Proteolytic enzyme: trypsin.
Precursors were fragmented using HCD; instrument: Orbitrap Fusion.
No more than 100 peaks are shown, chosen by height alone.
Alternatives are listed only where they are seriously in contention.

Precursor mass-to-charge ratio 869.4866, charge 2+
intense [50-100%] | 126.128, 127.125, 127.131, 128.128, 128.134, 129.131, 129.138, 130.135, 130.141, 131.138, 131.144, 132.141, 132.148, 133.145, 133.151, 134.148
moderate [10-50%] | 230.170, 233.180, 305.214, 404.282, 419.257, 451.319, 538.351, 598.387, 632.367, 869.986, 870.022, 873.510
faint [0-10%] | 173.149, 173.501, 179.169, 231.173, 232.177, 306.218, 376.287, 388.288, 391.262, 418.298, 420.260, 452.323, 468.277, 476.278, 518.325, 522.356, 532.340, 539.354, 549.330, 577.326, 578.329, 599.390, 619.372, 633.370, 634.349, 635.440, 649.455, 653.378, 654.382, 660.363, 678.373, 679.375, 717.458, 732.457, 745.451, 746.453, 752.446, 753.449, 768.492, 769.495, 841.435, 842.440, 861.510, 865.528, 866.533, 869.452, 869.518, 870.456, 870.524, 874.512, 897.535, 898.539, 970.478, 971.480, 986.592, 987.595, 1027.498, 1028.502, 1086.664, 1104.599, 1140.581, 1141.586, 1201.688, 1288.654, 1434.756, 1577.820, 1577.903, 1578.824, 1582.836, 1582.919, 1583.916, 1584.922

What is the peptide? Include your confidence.
(tmtpro)-NGTTYEGIFK(tmtpro)
Chance of being right: 0.99
Competing matches: n/a

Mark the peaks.
y1 451.319, y2 598.387, y4 768.492, y5 897.535, y9++ 660.363, b1 419.257, b2 476.278, b3 577.326, b4 678.373, b5 841.435, b6 970.478, b7 1027.498, b8 1140.581, a1 391.262, a3 549.330, whole tag 305.214, reporter 126.128, reporter 127.125, reporter 127.131, reporter 128.128, reporter 128.134, reporter 129.131, reporter 129.138, reporter 130.135, reporter 130.141, reporter 131.138, reporter 131.144, reporter 132.141, reporter 132.148, reporter 133.145, reporter 133.151, reporter 134.148, whole tag M+1 306.218, b1 M+1 420.260, y1 M+1 452.323, b3 M+1 578.329, y2 M+1 599.390, b4 M+1 679.375, y4 M+1 769.495, b6 M+1 971.480, b7 M+1 1028.502

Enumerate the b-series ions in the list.
b1, b2, b3, b4, b5, b6, b7 and b8.

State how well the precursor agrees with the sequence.
The computed m/z is 869.4870; the error is therefore -0.5 ppm.

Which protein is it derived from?
Ataxin 2-like (Atxn2l, A0A0G2JYE0), residues 139 to 148 (not unique: other genes encoding it, 1).

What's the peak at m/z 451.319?
The ion observed at m/z 451.319 is y1. It represents the last residue (K), charge 1+.